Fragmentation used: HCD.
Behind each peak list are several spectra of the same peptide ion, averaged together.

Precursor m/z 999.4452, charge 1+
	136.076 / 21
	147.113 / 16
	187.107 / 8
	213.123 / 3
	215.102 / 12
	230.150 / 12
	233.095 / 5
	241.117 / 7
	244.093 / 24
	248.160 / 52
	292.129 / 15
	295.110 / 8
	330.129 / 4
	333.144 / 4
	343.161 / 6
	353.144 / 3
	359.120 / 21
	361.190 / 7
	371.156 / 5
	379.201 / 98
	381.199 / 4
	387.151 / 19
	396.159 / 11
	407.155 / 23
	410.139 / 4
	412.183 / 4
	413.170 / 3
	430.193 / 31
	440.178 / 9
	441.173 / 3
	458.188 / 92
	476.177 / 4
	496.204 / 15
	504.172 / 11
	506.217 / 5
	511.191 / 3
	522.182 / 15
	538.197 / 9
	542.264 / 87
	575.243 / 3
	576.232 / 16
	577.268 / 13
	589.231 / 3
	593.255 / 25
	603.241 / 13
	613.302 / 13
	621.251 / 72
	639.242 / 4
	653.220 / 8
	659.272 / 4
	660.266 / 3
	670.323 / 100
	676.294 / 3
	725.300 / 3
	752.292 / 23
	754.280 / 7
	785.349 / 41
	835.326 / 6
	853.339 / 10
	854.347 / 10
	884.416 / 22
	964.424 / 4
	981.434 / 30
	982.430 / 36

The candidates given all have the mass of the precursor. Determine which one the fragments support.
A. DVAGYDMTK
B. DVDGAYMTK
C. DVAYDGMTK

B
Matched fragment ions of the b and y series: 11 for A, 15 for B and 9 for C.

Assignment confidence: 99%
Peak identities:
y1 147.113
y2 248.160
y3 379.201
y4 542.264
y5 613.302
y6 670.323
y7 785.349
y8 884.416
b2 215.102
b3 330.129
b4 387.151
b5 458.188
b6 621.251
b7 752.292
b8 853.339
y2-H2O 230.150
y3-H2O 361.190
b5-H2O 440.178
b6-H2O 603.241
b8-H2O 835.326
a2 187.107
a5 430.193
a6 593.255
precursor-H2O 981.434
MT internal 233.095
DGA internal 244.093
GAY internal 292.129
YM internal 295.110
VDGA internal 343.161
YMT internal 396.159
DGAY internal 407.155
imm. Y 136.076
b8+i 854.347
precursor-H2O+i 982.430